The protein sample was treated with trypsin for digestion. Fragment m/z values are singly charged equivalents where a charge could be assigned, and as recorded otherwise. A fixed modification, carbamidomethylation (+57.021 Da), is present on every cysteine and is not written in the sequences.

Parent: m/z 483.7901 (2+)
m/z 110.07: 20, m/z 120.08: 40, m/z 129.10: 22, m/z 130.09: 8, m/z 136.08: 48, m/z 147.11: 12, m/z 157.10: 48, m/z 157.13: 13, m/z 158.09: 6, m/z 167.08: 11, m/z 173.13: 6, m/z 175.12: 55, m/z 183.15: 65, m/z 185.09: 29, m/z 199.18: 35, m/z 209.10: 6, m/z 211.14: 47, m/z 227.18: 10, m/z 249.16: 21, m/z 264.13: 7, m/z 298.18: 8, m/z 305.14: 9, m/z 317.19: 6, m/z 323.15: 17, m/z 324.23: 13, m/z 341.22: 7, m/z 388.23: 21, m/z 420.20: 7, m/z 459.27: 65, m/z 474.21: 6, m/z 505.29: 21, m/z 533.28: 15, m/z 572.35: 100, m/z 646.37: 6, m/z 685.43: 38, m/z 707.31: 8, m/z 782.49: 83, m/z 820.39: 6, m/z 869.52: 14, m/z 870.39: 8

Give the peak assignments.
mz,ion
175.12,y1 +R
317.19,y3 +AA
388.23,y4 +A
459.27,y5 +A
572.35,y6 +L
685.43,y7 +L
782.49,y8 +P
869.52,y9 +S
185.09,b2 +PS
158.09,y1-17
167.08,b2-18
264.13,b3-18
157.10,a2
183.15,internal PL-28
199.18,internal LL-28
211.14,internal PL
227.18,internal LL
298.18,internal SPL
324.23,internal PLL

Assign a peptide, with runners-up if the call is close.
PSPLLAAAAR, secure, 99%

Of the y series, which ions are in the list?
y1, y3, y4, y5, y6, y7, y8 and y9.

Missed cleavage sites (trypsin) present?
The peptide contains none.

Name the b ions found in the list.
b2.

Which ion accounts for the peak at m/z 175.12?
Peak at m/z 175.12, assigned y1: the last residue (R), charge 1+.